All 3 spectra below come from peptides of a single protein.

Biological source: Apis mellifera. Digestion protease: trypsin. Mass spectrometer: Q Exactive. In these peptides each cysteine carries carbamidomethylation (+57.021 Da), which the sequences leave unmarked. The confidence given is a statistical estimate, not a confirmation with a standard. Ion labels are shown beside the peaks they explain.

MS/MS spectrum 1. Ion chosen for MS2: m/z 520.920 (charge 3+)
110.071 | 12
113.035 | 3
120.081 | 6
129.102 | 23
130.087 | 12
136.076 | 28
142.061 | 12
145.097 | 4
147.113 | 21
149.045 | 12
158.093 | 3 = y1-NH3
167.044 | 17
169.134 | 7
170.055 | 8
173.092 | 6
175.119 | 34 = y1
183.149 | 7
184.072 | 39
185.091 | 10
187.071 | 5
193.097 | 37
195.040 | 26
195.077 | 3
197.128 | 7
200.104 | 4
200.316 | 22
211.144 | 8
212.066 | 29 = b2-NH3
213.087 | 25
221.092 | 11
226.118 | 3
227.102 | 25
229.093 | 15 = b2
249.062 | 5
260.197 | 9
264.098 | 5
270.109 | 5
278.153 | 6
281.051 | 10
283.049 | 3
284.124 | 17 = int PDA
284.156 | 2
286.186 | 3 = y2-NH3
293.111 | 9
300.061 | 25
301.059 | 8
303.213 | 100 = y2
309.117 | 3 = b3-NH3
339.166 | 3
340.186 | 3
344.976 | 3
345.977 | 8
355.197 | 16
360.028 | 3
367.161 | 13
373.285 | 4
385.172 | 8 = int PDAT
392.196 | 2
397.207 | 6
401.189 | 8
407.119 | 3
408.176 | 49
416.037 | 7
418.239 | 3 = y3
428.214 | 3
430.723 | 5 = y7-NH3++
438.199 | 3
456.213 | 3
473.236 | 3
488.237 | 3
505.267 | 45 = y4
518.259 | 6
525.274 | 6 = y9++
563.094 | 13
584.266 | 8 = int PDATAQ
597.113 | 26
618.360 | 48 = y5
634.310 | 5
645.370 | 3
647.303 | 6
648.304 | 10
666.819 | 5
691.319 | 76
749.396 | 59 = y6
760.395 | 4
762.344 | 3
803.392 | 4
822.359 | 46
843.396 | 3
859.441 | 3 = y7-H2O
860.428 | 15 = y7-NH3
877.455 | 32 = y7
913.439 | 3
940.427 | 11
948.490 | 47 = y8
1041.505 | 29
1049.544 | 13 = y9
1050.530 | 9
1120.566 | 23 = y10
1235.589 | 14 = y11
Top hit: NNPDATAQMLSDKR (secure, 99%)

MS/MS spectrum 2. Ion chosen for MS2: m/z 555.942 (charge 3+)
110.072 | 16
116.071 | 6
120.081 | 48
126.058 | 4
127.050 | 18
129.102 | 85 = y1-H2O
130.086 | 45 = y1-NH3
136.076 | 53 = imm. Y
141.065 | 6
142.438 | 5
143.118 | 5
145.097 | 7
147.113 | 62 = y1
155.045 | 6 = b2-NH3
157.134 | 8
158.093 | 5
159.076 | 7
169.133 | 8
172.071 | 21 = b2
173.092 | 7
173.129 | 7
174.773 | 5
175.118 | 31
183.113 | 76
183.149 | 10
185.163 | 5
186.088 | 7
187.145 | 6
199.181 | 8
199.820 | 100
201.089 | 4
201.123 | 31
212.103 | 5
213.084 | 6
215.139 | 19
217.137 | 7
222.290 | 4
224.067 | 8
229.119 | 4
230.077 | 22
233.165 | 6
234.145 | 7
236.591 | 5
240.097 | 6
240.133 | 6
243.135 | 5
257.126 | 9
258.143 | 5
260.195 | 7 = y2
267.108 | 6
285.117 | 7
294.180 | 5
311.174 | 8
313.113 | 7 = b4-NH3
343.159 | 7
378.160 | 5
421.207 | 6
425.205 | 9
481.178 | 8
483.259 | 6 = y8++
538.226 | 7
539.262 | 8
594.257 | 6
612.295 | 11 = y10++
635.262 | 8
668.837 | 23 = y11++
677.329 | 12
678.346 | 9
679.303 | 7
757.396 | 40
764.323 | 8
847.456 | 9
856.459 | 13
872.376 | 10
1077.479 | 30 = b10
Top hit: GNSALEEGRYEEAIK (secure, 99%)

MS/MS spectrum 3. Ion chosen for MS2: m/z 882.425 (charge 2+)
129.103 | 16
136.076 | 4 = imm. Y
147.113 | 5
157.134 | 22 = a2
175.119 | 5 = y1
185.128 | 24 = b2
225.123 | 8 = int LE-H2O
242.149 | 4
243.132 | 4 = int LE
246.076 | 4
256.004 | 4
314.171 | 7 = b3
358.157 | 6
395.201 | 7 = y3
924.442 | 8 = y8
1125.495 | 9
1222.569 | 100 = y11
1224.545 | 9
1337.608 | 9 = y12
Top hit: ALELDPSNSEALEGYR (secure, 99%)

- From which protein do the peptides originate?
  Stress-induced-phosphoprotein 1 (102656934, A0A7M7GZZ4).

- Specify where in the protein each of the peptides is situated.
  GNSALEEGRYEEAIK (11-25), NNPDATAQMLSDKR (159-172), ALELDPSNSEALEGYR (453-468).

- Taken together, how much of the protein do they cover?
  The protein has 539 residues and they cover 45 of them (8%).